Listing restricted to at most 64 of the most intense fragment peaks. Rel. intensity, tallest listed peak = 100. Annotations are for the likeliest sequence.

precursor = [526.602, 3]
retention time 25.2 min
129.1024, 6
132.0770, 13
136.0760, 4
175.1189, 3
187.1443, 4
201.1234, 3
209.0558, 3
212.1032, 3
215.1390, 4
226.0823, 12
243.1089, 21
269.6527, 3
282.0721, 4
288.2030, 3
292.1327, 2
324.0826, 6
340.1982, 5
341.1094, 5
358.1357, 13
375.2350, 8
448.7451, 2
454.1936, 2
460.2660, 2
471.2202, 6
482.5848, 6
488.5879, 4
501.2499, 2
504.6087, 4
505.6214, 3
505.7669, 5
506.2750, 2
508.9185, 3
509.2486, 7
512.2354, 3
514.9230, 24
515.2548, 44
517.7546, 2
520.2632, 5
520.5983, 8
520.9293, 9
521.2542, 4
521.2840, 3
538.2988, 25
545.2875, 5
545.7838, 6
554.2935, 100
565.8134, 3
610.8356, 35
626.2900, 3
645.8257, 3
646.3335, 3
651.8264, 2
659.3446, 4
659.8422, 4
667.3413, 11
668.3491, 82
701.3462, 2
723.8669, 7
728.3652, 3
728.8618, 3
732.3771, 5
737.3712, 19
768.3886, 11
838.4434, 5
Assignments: 175.1189: y1 +R, 288.2030: y2 +L, 375.2350: y3 +S, 538.2988: y4 +Y, 269.6527: y4 2+, 667.3413: y5 +E, 768.3886: y6 +T, 448.7451: y7 2+ +K, 505.7669: y8 2+ +N, 554.2935: y9 2+ +P, 610.8356: y10 2+ +L, 668.3491: y11 2+ +D, 732.3771: y12 2+ +Q, 488.5879: y12 3+, 243.1089: b2 +NQ, 358.1357: b3 +D, 471.2202: b4 +L, 545.2875: y9-H2O 2+, 545.7838: y9-NH3 2+, 659.3446: y11-H2O 2+, 659.8422: y11-NH3 2+, 723.8669: y12-NH3 2+, 226.0823: b2-NH3, 341.1094: b3-NH3, 454.1936: b4-NH3, 512.2354: b9-NH3 2+, 520.5983: precursor-H2O 3+, 520.9293: precursor-NH3 3+, 201.1234: internal SL, 212.1032: internal PN, 340.1982: internal PNK, 136.0760: imm Y
Likeliest peptide: NQDLPNKTEYSLR
Est. probability: 99%
PTMs: none
Calculated mass: 1576.7845 Da
Intensity explained: 68%
Backbone bonds with an ion: 12 of 12
Neutral mass: 1576.784 Da
Order not shown by the fragments: none

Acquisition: Sample details: run type: standard. Fragmented using HCD. Sample: chemically synthesised peptides.